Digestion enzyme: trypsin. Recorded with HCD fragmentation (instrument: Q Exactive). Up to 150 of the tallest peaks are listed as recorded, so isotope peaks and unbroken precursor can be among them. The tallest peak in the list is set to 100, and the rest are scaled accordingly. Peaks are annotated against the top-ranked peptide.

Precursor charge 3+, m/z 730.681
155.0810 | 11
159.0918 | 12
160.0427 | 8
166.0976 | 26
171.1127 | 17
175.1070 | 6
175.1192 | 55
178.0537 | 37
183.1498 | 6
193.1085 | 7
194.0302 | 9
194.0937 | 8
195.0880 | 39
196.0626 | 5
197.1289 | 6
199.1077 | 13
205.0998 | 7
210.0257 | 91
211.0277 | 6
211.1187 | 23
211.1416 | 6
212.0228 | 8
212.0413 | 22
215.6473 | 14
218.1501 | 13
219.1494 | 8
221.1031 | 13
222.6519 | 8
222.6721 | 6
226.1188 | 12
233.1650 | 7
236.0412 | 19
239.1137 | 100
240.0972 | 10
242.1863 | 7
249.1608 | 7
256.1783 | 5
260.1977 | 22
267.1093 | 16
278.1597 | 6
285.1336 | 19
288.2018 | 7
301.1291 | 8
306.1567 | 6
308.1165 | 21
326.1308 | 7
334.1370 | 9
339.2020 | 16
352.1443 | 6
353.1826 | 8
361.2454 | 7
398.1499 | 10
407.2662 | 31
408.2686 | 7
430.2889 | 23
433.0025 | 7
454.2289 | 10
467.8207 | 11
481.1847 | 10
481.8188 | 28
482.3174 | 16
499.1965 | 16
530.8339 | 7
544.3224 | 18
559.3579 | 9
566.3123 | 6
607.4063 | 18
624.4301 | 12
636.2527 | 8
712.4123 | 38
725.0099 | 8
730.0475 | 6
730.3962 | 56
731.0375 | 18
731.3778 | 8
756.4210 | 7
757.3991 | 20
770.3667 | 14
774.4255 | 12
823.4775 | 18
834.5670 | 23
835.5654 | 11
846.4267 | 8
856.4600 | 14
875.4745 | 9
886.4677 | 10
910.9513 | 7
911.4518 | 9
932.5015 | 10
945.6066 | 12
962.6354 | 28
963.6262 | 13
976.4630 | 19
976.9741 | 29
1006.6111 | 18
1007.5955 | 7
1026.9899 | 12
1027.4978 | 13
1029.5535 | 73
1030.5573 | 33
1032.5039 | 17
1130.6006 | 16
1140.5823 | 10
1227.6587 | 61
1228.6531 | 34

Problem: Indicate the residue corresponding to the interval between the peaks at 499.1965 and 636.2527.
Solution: The observed gap, 137.0562, agrees with the residue mass of histidine (H), 137.0589.

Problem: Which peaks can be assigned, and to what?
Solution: 159.09 = imm W; 175.12 = y1; 211.12 = a2; 215.65 = y3++; 221.10 = b2-H2O; 239.11 = b2; 256.18 = y2-H2O; 352.14 = b3-H2O; 398.15 = int(MEH); 430.29 = y3; 481.18 = b4-H2O; 499.20 = b4; 636.25 = b5; 725.01 = parent-NH3+++; 756.42 = y6-H2O; 757.40 = y6-NH3; 774.43 = y6; 846.43 = y13++; 856.46 = y7-NH3; 910.95 = y14++; 911.45 = y14++ isotope; 976.46 = y15++; 1026.99 = y16++; 1027.50 = y16++ isotope

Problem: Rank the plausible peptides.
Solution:
- HTMEHFAYNWVQTDRVR (confidence 0.99)
Looks chimeric with: RRVIVPIQPTPGYPAHFIK, 3+, precursor 730.43. Ions: 260.20 = y2; 407.27 = y3; 544.32 = y4; 624.43 = b5; 712.41 = y6; 834.57 = b7; 875.47 = y7; 932.50 = y8; 1029.55 = y9; 1130.60 = y10; 1227.66 = y11